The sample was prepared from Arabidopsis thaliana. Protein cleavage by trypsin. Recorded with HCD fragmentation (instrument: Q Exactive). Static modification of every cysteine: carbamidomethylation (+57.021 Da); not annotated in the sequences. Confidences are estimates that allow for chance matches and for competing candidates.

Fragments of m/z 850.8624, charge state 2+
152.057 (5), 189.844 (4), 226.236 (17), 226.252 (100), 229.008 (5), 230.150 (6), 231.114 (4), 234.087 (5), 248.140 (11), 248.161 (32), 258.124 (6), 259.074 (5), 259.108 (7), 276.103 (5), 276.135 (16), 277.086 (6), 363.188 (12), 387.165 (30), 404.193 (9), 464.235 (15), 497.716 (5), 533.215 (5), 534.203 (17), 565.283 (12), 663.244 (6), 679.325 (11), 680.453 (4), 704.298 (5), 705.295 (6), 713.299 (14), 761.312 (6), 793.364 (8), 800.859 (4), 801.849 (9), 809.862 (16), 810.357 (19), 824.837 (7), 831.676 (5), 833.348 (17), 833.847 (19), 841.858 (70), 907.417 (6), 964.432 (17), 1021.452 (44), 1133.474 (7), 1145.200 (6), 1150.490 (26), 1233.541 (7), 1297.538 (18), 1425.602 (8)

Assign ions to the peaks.
y2 at 248.161, y3 at 363.188, y4 at 464.235, y5 at 565.283, y6 at 679.325, y7 at 793.364, y8 at 907.417, y9 at 964.432, y10 at 1021.452, y11 at 1150.490, y12 at 1297.538, y13 at 1425.602, y13(2+) at 713.299, b2 at 276.135, b3 at 404.193, y2-H2O at 230.150, y11-NH3 at 1133.474, y12-CH4SO at 1233.541, y13-H2O(2+) at 704.298, b2-H2O at 258.124, b2-NH3 at 259.108, b3-NH3 at 387.165, b4-H2O at 533.215, b4-NH3 at 534.203, b5-NH3 at 663.244, a2 at 248.140, p-H2O(2+) at 841.858, internal M[Oxidation]E-H2O at 259.074, internal QM[Oxidation] at 276.103, internal M[Oxidation]E at 277.086

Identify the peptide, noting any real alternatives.
QFQM[Oxidation]EGGNNNTTDTK [very high]